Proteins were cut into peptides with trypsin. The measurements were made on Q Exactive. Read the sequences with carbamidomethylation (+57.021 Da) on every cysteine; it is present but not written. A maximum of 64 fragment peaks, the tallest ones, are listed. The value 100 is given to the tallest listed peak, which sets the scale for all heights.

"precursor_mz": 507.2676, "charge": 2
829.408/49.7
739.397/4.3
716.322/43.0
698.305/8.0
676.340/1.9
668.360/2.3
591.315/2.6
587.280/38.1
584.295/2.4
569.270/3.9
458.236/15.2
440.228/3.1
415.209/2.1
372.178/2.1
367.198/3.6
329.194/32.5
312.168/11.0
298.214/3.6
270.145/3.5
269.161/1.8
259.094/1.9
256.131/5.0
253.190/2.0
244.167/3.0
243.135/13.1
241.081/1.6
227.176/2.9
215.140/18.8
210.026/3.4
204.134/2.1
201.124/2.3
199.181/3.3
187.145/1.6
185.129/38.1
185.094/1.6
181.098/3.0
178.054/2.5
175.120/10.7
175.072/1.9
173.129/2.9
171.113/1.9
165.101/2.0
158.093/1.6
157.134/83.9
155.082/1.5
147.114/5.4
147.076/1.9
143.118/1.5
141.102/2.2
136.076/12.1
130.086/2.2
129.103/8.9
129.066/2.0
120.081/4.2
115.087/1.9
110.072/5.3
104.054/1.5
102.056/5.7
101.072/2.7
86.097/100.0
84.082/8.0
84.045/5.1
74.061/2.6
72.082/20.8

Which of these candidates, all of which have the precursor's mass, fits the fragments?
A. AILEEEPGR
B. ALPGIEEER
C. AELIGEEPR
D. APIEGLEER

A (AILEEEPGR). Matched fragment ions of the b and y series: 9 for A, 4 for B, 2 for C and 1 for D.

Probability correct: 99%
Annotation: 84.045 is E-H2O immonium, 86.097 is L/I immonium, 102.056 is E immonium, 155.082 is int. PG, 157.134 is a2, 158.093 is y1-NH3, 175.120 is y1, 185.129 is b2, 199.181 is int. IL-CO, 215.140 is int. LE-CO, 227.176 is int. IL, 241.081 is int. EE-H2O, 243.135 is int. LE, 259.094 is int. EE, 298.214 is b3, 312.168 is y3-NH3, 329.194 is y3, 372.178 is int. LEE, 415.209 is y7^2, 440.228 is y4-H2O, 458.236 is y4, 569.270 is y5-H2O, 587.280 is y5, 716.322 is y6, 829.408 is y7